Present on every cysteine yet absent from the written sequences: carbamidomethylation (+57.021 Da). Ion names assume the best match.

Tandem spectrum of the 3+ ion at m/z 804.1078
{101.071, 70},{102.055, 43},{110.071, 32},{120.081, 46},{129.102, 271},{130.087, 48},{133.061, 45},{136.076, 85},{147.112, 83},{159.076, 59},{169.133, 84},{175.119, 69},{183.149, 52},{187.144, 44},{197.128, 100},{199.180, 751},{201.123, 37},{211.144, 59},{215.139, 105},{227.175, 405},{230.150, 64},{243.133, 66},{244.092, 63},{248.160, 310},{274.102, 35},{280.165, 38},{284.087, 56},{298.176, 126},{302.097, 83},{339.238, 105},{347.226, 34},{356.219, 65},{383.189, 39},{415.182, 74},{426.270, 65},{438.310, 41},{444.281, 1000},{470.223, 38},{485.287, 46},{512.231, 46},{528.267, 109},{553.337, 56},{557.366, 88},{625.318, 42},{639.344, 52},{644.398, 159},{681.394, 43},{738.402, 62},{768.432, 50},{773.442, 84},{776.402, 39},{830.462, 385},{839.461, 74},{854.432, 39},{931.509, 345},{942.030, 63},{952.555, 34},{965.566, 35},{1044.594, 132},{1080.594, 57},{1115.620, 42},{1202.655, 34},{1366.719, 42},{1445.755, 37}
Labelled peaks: 101.07 imm. Q, 102.06 imm. E, 129.10 y1-H2O+, 130.09 y1-NH3+, 147.11 y1+, 159.08 internal-SA, 169.13 internal-PV-CO, 183.15 internal-PL-CO, 187.14 internal-LT-CO, 197.13 internal-PV, 199.18 a2+, 201.12 internal-SL, 211.14 internal-PL, 215.14 internal-LT, 227.18 b2+, 230.15 y2-H2O+, 243.13 internal-LE, 244.09 internal-DQ, 248.16 y2+, 274.10 internal-GES, 280.17 internal-SLP-H2O, 284.09 internal-EGD-H2O, 298.18 internal-SLP, 302.10 internal-EGD, 339.24 internal-PLK, 347.23 y3+, 356.22 b3+, 383.19 internal-GDPL, 415.18 internal-LEGD, 426.27 y4-H2O+, 438.31 internal-PLKV, 444.28 y4+, 528.27 b5+, 553.34 internal-PLKVD, 557.37 y5+, 625.32 b6+, 639.34 b12-H2O++, 644.40 y6+, 681.39 internal-PLKVDQ, 738.40 b7+, 773.44 y7+, 830.46 y8+, 931.51 y9+, 942.03 y18++, 965.57 b9+, 1044.59 y10+, 1080.59 b10+, 1115.62 y11+, 1202.66 y12+, 1366.72 b13+, 1445.76 y14+
Peptide: LLEGDPLKVDQSALTGESLPVTK (99%)
Mods: none
Elemental formula: C106H180N26O37
Calculated monoisotopic mass: 2409.3003 Da
Mass error: +0.5 ppm
Share of listed intensity explained: 91%
Bonds covered: 19 of 22
Observed mass: 2409.302 Da
Order taken from the database: G4-D5, K8-V9

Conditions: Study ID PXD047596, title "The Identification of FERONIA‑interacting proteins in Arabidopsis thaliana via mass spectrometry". The specimen is from Arabidopsis thaliana. The proteins underwent trypsin digestion. Instrument: Q Exactive HF-X; fragmentation: HCD.